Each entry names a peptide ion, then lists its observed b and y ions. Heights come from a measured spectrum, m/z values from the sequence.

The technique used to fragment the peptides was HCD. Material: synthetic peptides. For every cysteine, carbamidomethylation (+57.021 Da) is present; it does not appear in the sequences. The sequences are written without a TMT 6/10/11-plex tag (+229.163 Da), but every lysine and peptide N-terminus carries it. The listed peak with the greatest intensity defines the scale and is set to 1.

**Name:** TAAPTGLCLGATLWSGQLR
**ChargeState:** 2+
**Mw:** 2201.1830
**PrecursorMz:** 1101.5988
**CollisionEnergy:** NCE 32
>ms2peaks
#1 175.119;0.100 y1
#2 288.203;0.030 y2
#3 331.218;0.210 b1
#4 402.255;0.450 b2
#5 473.292;1.000 b3
#6 560.315;0.080 y5
#7 570.345;0.020 b4
#8 671.393;0.080 b5
#9 728.414;0.070 b6
#10 746.394;0.100 y6
#11 841.498;0.090 b7
#12 859.478;0.040 y7
#13 900.975;0.040 y17^2
#14 960.526;0.050 y8
#15 1001.529;0.070 b8
#16 1031.563;0.040 y9
#17 1088.585;0.110 y10
#18 1171.634;0.030 b10
#19 1201.669;0.060 y11
#20 1242.671;0.040 b11
#21 1343.719;0.050 b12
#22 1361.699;0.070 y12
#23 1456.803;0.020 b13
#24 1474.783;0.030 y13
#25 1531.805;0.040 y14
#26 1729.914;0.170 b15
#27 1800.943;0.030 y17
//

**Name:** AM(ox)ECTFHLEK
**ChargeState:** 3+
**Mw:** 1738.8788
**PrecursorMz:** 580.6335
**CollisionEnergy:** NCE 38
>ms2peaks
#1 301.207;0.060 b1
#2 376.276;0.370 y1
#3 378.234;0.450 y4^2
#4 448.243;0.050 b2
#5 451.768;0.040 y5^2
#6 502.292;0.010 y6^2
#7 505.318;0.890 y2
#8 561.749;0.070 b7^2
#9 577.285;0.110 b3
#10 582.308;0.070 y7^2
#11 618.402;1.000 y3
#12 646.829;0.030 y8^2
#13 720.347;0.010 y9^2
#14 737.316;0.060 b4
#15 755.461;0.290 y4
#16 838.364;0.150 b5
#17 902.530;0.040 y5
#18 985.432;0.160 b6
#19 1003.577;0.020 y6
//

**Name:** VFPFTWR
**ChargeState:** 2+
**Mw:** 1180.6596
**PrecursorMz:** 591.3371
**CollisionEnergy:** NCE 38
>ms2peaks
#1 175.119;0.930 y1
#2 329.239;0.930 b1
#3 353.687;0.030 y5^2
#4 361.198;0.130 y2
#5 462.246;0.040 y3
#6 476.307;1.000 b2
#7 573.360;0.070 b3
#8 609.314;0.030 y4
#9 706.367;0.490 y5
#10 720.428;0.440 b4
#11 821.476;0.490 b5
#12 853.436;0.650 y6
#13 1007.555;0.090 b6
//

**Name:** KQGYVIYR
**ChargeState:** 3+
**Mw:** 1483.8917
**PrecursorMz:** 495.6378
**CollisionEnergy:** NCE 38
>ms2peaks
#1 175.119;0.510 y1
#2 294.218;0.130 b1^2
#3 338.182;0.050 y2
#4 358.247;0.100 b2^2
#5 386.758;0.170 b3^2
#6 451.266;0.070 y3
#7 468.289;0.590 b4^2
#8 517.824;1.000 b5^2
#9 550.335;0.080 y4
#10 574.366;0.500 b6^2
#11 587.428;0.030 b1
#12 655.897;0.160 b7^2
#13 713.398;0.050 y5
#14 770.420;0.120 y6
#15 898.478;0.120 y7
#16 1034.640;0.020 b5
//

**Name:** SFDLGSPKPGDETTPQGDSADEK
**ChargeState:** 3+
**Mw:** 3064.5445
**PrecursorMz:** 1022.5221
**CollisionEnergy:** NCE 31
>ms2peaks
#1 376.276;0.210 y1
#2 505.318;0.410 y2
#3 579.298;0.420 b3
#4 588.291;0.200 y9^2
#5 645.877;0.420 b8^2
#6 749.403;0.070 b5
#7 778.414;0.360 y5
#8 780.427;1.000 b11^2
#9 836.435;0.110 b6
#10 844.948;0.220 b12^2
#11 888.410;0.080 y15^2
#12 895.472;0.110 b13^2
#13 945.996;0.680 b14^2
#14 950.463;0.110 y7
#15 1058.552;0.240 b16^2
#16 1115.566;0.320 y17^2
#17 1144.576;0.490 b18^2
#18 1159.082;0.070 y18^2
#19 1175.574;0.510 y9
#20 1187.592;0.100 y19^2
#21 1188.092;0.180 b19^2
#22 1244.134;0.480 y20^2
#23 1281.124;0.450 b21^2
#24 1290.746;0.080 b8
#25 1506.712;0.310 y12
#26 1775.813;0.220 y15
//

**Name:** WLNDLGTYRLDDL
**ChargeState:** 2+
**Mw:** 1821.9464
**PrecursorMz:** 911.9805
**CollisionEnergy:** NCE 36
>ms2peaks
#1 132.102;0.020 y1
#2 247.129;0.050 y2
#3 362.156;0.030 y3
#4 416.250;0.740 b1
#5 475.240;0.010 y4
#6 529.334;0.250 b2
#7 631.341;0.040 y5
#8 643.377;0.140 b3
#9 674.864;0.180 b9^2
#10 731.406;0.030 b10^2
#11 758.403;1.000 b4
#12 788.920;0.530 b11^2
#13 794.404;0.050 y6
#14 846.433;0.550 b12^2
#15 871.488;0.170 b5
#16 895.452;0.020 y7
#17 928.509;0.160 b6
#18 952.473;0.250 y8
#19 1029.557;0.130 b7
#20 1065.557;0.500 y9
#21 1180.584;0.070 y10
#22 1192.620;0.050 b8
#23 1294.627;0.160 y11
#24 1407.711;0.170 y12
//

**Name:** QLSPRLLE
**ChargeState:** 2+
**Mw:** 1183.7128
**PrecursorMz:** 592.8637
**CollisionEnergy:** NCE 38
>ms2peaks
#1 148.060;0.110 y1
#2 261.145;0.280 y2
#3 358.229;0.740 b1
#4 406.253;1.000 b5^2
#5 462.795;0.270 b6^2
#6 471.313;0.440 b2
#7 519.337;0.570 b7^2
#8 558.345;0.950 b3
#9 627.382;0.230 y5
#10 714.414;0.250 y6
#11 827.499;0.500 y7
//

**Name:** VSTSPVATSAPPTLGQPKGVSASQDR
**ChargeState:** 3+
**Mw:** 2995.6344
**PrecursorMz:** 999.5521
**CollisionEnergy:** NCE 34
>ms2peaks
#1 175.119;0.350 y1
#2 290.146;0.030 y2
#3 329.239;0.340 b1
#4 416.271;0.180 b2
#5 418.204;0.020 y3
#6 505.237;0.050 y4
#7 517.318;0.280 b3
#8 576.274;0.050 y5
#9 604.350;0.770 b4
#10 637.357;0.320 y10^2
#11 663.306;0.140 y6
#12 701.403;0.050 b5
#13 729.897;0.120 y12^2
#14 762.374;0.050 y7
#15 786.439;0.060 y13^2
#16 800.472;0.470 b6
#17 819.396;0.160 y8
#18 836.963;0.040 y14^2
#19 871.509;0.380 b7
#20 885.489;0.190 y15^2
#21 934.015;1.000 y16^2
#22 969.534;0.090 y17^2
#23 972.556;0.220 b8
#24 1013.050;0.050 y18^2
#25 1059.588;0.350 b9
#26 1063.574;0.060 y19^2
#27 1099.092;0.050 y20^2
#28 1130.625;0.560 b10
#29 1176.653;0.060 y9
#30 1197.153;0.070 y22^2
#31 1227.678;0.030 b11
#32 1240.669;0.040 y23^2
#33 1273.706;0.520 y10
#34 1291.193;0.020 y24^2
#35 1334.709;0.040 y25^2
#36 1401.765;0.060 y11
#37 1411.769;0.050 b25^2
#38 1458.786;0.260 y12
#39 1571.870;0.100 y13
#40 1595.884;0.060 b15
#41 1672.918;0.070 y14
#42 1723.943;0.020 b16
#43 1769.971;0.270 y15
#44 1867.023;0.410 y16
#45 1938.061;0.040 y17
//

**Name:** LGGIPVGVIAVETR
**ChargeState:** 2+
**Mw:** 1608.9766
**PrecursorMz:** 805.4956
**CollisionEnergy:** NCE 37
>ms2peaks
#1 175.119;0.260 y1
#2 276.167;0.700 y2
#3 343.254;0.370 b1
#4 400.276;0.180 b2
#5 405.209;0.050 y3
#6 457.297;0.890 b3
#7 504.278;0.040 y4
#8 520.809;0.010 y10^2
#9 570.381;0.910 b4
#10 575.315;0.090 y5
#11 667.434;0.030 b5
#12 688.399;0.070 y6
#13 766.502;0.120 b6
#14 787.467;0.030 y7
#15 823.524;0.250 b7
#16 844.489;0.140 y8
#17 922.592;0.260 b8
#18 943.557;0.050 y9
#19 1035.676;0.080 b9
#20 1040.610;1.000 y10
#21 1106.714;0.080 b10
#22 1153.694;0.050 y11
#23 1205.782;0.040 b11
#24 1210.715;0.080 y12
#25 1267.737;0.360 y13
#26 1334.824;0.060 b12
#27 1435.872;0.040 b13
//

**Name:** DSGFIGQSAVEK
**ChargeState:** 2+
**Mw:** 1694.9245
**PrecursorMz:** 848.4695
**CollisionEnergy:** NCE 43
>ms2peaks
#1 345.197;0.840 b1
#2 376.276;0.880 y1
#3 432.229;0.320 b2
#4 489.251;0.690 b3
#5 505.318;0.480 y2
#6 604.387;0.210 y3
#7 636.319;1.000 b4
#8 675.424;0.150 y4
#9 749.403;0.330 b5
#10 762.456;0.210 y5
#11 806.425;0.210 b6
#12 890.514;0.030 y6
#13 934.483;0.200 b7
#14 947.536;0.220 y7
#15 1021.515;0.160 b8
#16 1060.620;0.060 y8
#17 1092.552;0.120 b9
#18 1191.621;0.070 b10
#19 1207.688;0.020 y9
#20 1264.710;0.020 y10
#21 1320.663;0.040 b11
#22 1351.742;0.040 y11
//

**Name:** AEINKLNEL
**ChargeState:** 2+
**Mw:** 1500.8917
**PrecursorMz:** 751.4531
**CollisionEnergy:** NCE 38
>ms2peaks
#1 301.207;0.470 b1
#2 430.250;0.790 b2
#3 507.821;0.700 b5^2
#4 543.334;0.330 b3
#5 564.363;0.500 b6^2
#6 621.385;0.940 b7^2
#7 657.377;0.200 b4
#8 685.906;1.000 b8^2
#9 845.529;0.200 y5
#10 959.572;0.340 y6
#11 1072.656;0.190 y7
#12 1201.699;0.240 y8
//

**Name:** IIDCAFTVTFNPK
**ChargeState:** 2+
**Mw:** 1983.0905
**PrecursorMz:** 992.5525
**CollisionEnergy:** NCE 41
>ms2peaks
#1 343.254;0.650 b1
#2 376.276;0.330 y1
#3 456.338;0.220 b2
#4 473.328;1.000 y2
#5 571.365;0.660 b3
#6 587.371;0.130 y3
#7 731.396;0.300 b4
#8 734.440;0.050 y4
#9 802.433;0.370 b5
#10 835.488;0.090 y5
#11 934.556;0.020 y6
#12 949.501;0.240 b6
#13 1035.604;0.020 y7
#14 1050.549;0.170 b7
#15 1149.618;0.050 b8
#16 1182.672;0.010 y8
#17 1250.665;0.040 b9
//

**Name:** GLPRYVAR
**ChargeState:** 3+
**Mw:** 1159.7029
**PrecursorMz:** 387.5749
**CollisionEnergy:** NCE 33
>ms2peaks
#1 175.119;0.470 y1
#2 246.156;0.260 y2
#3 254.648;0.030 y4^2
#4 287.192;0.330 b1
#5 327.218;0.360 b4^2
#6 332.698;0.010 y5^2
#7 345.224;0.350 y3
#8 381.224;0.200 y6^2
#9 400.276;1.000 b2
#10 408.750;0.150 b5^2
#11 437.767;0.060 y7^2
#12 458.284;0.280 b6^2
#13 493.803;0.310 b7^2
#14 508.288;0.650 y4
//